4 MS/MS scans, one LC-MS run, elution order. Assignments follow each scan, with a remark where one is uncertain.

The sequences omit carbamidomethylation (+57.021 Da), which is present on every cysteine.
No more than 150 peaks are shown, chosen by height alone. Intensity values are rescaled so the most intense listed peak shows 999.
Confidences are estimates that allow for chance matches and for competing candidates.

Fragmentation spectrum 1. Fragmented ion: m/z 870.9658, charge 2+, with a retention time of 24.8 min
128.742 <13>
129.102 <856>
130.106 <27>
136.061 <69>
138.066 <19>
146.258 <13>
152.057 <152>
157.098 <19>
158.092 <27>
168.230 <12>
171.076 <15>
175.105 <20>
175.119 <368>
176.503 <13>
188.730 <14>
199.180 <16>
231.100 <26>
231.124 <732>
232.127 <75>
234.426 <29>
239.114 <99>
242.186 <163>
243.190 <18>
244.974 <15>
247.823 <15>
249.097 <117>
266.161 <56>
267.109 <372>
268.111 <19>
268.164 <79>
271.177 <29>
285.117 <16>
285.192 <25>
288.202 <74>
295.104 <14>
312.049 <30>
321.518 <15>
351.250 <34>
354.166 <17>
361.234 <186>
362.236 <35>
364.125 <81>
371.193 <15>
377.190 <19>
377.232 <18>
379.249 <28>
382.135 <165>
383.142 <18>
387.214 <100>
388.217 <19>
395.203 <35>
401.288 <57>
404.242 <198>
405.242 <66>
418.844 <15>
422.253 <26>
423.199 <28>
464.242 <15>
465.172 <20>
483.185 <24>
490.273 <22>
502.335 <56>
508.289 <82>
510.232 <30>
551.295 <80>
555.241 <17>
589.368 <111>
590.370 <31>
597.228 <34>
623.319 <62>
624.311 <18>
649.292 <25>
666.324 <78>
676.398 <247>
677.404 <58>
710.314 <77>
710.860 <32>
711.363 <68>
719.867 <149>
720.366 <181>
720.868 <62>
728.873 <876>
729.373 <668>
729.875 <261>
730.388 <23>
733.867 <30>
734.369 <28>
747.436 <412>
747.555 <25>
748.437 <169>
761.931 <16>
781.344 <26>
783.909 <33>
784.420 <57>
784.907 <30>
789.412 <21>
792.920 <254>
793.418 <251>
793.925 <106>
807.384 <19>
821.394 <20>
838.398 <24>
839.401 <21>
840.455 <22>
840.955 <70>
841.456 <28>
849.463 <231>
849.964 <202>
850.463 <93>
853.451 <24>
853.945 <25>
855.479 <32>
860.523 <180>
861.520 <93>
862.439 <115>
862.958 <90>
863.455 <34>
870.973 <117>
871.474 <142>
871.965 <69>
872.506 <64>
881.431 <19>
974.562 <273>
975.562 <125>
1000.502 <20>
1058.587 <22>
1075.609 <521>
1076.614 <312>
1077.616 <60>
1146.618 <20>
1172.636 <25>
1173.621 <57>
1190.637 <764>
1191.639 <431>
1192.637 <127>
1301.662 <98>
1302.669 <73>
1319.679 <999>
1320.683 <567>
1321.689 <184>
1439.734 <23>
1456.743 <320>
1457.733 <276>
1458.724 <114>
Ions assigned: 129.102 is a(1); 130.106 is a(1) 13C; 157.098 is b(1); 158.092 is y(1)-NH3; 175.119 is y(1); 239.114 is int. HE-CO; 249.097 is int. HE-H2O; 266.161 is int. KH; 267.109 is int. HE; 268.111 is int. HE 13C; 268.164 is b(2)-NH3; 271.177 is y(2)-NH3; 285.192 is b(2); 288.202 is y(2); 364.125 is int. HED-H2O; 377.190 is int. KHE-H2O; 382.135 is int. HED; 383.142 is int. HED 13C; 395.203 is int. KHE; 401.288 is y(3); 404.242 is b(3)-H2O; 405.242 is b(3)-H2O 13C; 422.253 is b(3); 483.185 is int. HEDT; 502.335 is y(4); 510.232 is int. KHED; 551.295 is b(4); 589.368 is y(5); 590.370 is y(5) 13C; 649.292 is b(5)-NH3; 666.324 is b(5); 676.398 is y(6); 677.404 is y(6) 13C; 719.867 is y(13)-H2O^2; 720.366 is y(13)-NH3^2; 720.868 is y(13)-NH3^2 13C; 728.873 is y(13)^2; 729.373 is y(13)^2 13C; 729.875 is y(13)^2 13C2; 747.436 is y(7); 748.437 is y(7) 13C; 783.909 is b(14)^2; 792.920 is y(14)^2; 793.418 is y(14)^2 13C; 793.925 is y(14)^2 13C2; 860.523 is y(8); 861.520 is y(8) 13C; 974.562 is y(9); 975.562 is y(9) 13C; 1058.587 is y(10)-NH3; 1075.609 is y(10); 1076.614 is y(10) 13C; 1077.616 is y(10) 13C2; 1172.636 is y(11)-H2O; 1173.621 is y(11)-NH3; 1190.637 is y(11); 1191.639 is y(11) 13C; 1192.637 is y(11) 13C2; 1301.662 is y(12)-H2O; 1302.669 is y(12)-H2O 13C; 1319.679 is y(12); 1320.683 is y(12) 13C; 1321.689 is y(12) 13C2; 1456.743 is y(13)
Best candidate: [+43.0058]-LKHEDTNLASSTLLR (prob. 80%); alternatively [+43.0058]-LKHEDTNLASSTIIR (prob. 20%)
These differ only by I and L, which have the same mass.

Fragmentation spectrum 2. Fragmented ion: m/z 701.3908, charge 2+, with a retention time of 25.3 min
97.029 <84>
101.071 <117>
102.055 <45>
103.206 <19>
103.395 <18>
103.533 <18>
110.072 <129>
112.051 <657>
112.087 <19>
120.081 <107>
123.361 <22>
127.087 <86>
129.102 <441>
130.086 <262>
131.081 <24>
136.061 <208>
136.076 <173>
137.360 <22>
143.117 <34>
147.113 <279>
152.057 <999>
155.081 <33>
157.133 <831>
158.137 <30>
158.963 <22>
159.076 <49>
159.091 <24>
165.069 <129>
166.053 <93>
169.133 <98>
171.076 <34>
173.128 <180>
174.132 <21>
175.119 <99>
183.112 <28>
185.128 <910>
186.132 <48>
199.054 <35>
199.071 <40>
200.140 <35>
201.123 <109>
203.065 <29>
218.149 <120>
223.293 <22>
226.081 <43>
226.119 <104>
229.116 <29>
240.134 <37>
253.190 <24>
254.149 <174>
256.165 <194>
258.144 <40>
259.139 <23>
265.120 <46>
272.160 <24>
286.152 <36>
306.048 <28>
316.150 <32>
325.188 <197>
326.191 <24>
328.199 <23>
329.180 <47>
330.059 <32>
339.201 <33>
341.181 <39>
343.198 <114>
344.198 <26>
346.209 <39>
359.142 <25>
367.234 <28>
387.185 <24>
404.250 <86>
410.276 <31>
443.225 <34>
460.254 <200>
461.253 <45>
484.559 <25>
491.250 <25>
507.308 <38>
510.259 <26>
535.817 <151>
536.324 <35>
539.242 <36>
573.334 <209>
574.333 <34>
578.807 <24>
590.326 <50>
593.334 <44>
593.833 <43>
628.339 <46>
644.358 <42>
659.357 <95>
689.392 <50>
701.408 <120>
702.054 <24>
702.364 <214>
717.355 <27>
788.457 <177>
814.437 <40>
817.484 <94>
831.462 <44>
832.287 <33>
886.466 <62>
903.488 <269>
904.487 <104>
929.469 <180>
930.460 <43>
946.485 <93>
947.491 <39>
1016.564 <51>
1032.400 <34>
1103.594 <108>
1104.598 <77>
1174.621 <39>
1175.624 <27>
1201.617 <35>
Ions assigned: 101.071 is imm. Q; 129.102 is y(1)-H2O; 130.086 is y(1)-NH3; 147.113 is y(1); 200.140 is a(2); 201.123 is y(2)-NH3; 218.149 is y(2); 328.199 is y(3)-H2O; 329.180 is y(3)-NH3; 346.209 is y(3); 443.225 is y(4)-NH3; 460.254 is y(4); 573.334 is y(5); 574.333 is y(5) 13C; 578.807 is y(11)-H2O^2; 628.339 is b(12)^2; 644.358 is y(12)^2; 788.457 is y(7); 886.466 is y(8)-NH3; 903.488 is y(8); 904.487 is y(8) 13C; 1016.564 is y(9); 1103.594 is y(10); 1104.598 is y(10) 13C; 1174.621 is y(11); 1175.624 is y(11) 13C
Best candidate: [+43.0058]-ALASIDSKLNQAK (prob. 90%); alternatively ALASIDSK[+43.0058]LNQAK (prob. 5%)
Localization is not certain.
Modifications: carbamylation on the N-terminus
Calculated monoisotopic mass: 1400.7623 Da
Error: +3.4 ppm
Share of listed intensity explained: 26%
Order not fixed by the main ion series: S7-K8

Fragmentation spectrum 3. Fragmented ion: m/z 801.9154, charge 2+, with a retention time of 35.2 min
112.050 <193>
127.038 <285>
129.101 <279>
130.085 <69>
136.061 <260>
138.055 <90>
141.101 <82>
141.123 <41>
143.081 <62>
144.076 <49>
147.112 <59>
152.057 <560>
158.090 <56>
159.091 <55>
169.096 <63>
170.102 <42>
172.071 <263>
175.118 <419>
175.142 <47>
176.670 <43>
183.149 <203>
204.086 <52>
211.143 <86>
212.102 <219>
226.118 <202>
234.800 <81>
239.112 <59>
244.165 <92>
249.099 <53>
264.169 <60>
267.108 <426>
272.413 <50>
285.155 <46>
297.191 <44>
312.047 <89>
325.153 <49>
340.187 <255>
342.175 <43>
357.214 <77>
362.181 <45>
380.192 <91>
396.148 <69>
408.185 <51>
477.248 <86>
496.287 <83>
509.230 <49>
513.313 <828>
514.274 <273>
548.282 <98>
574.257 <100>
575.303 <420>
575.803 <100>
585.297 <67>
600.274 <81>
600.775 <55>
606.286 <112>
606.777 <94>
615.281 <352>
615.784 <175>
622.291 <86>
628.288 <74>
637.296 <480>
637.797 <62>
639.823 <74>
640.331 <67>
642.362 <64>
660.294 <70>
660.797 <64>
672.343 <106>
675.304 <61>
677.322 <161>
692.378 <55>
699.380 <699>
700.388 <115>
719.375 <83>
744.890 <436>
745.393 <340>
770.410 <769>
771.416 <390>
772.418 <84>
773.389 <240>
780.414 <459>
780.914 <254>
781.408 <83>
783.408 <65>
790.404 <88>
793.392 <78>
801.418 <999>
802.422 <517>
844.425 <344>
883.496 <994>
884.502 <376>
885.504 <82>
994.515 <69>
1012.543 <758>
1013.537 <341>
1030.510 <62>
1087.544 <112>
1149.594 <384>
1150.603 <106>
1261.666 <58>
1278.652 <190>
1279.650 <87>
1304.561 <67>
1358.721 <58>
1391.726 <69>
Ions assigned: 158.090 is y(1)-NH3; 175.118 is y(1); 183.149 is int. PL-CO; 211.143 is int. PL; 212.102 is b(2); 226.118 is int. PQ; 239.112 is int. EH-CO; 249.099 is int. EH-H2O; 267.108 is int. EH; 297.191 is a(3); 340.187 is int. PLE; 362.181 is int. LEH-H2O; 380.192 is int. LEH; 396.148 is int. EHE; 477.248 is int. PLEH; 496.287 is y(4)-NH3; 513.313 is y(4); 575.303 is y(10)^2; 575.803 is y(10)^2 13C; 606.286 is int. PLEHE; 639.823 is y(11)^2; 642.362 is y(5); 699.380 is y(6); 700.388 is y(6) 13C; 719.375 is int. PLEHEL; 744.890 is y(13)^2; 745.393 is y(13)^2 13C; 770.410 is y(7); 771.416 is y(7) 13C; 772.418 is y(7) 13C2; 793.392 is parent-NH3^2; 883.496 is y(8); 884.502 is y(8) 13C; 885.504 is y(8) 13C2; 1012.543 is y(9); 1149.594 is y(10); 1150.603 is y(10) 13C; 1278.652 is y(11); 1279.650 is y(11) 13C; 1391.726 is y(12)
Best candidate: [+43.0058]-APLEHELAGEPQLR (prob. 99%)
Modifications: carbamylation on the N-terminus
Calculated monoisotopic mass: 1601.8162 Da
Error: +0.0 ppm
Share of listed intensity explained: 51%
Order not fixed by the main ion series: P11-L13

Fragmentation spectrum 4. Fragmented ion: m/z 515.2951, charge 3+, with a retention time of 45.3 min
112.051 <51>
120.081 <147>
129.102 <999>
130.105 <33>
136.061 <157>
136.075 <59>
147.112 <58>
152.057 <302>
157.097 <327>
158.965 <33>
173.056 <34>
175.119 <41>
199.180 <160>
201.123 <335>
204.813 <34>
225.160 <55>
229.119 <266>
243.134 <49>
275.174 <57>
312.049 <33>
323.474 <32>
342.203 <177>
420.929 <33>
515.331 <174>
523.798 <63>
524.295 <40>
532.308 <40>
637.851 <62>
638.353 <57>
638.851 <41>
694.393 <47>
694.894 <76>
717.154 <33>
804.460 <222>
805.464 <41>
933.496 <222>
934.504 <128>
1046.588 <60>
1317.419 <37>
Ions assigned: 129.102 is a(1); 130.105 is a(1) 13C; 147.112 is y(1); 157.097 is b(1); 201.123 is y(2)-NH3; 229.119 is int. LD; 243.134 is int. IE; 275.174 is y(3); 342.203 is int. LDL; 523.798 is y(10)^2; 524.295 is y(10)^2 13C; 532.308 is y(5); 637.851 is y(12)^2; 638.353 is y(12)^2 13C; 638.851 is y(12)^2 13C2; 694.393 is y(13)^2; 694.894 is y(13)^2 13C; 804.460 is y(8); 805.464 is y(8) 13C; 933.496 is y(9); 934.504 is y(9) 13C; 1046.588 is y(10)
Best candidate: [+43.0058]-ILDLIESGKKEGAK (prob. 99%)
Modifications: carbamylation on the N-terminus
Calculated monoisotopic mass: 1542.8617 Da
Error: +1.1 ppm
Share of listed intensity explained: 71%
Order not fixed by the main ion series: D3-L4, S7-K9, K10-E11, G12-A13

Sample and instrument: The sample was sourced from Homo sapiens. Experimental condition: material: lung tissue; clinical group: adjacent non-tumor lung; method: label-free LC-MS/MS, Q Exactive, basic reversed-phase fractionation; fraction: bRPLC fraction 05. The digest was prepared with trypsin. The technique used to fragment the peptides was HCD.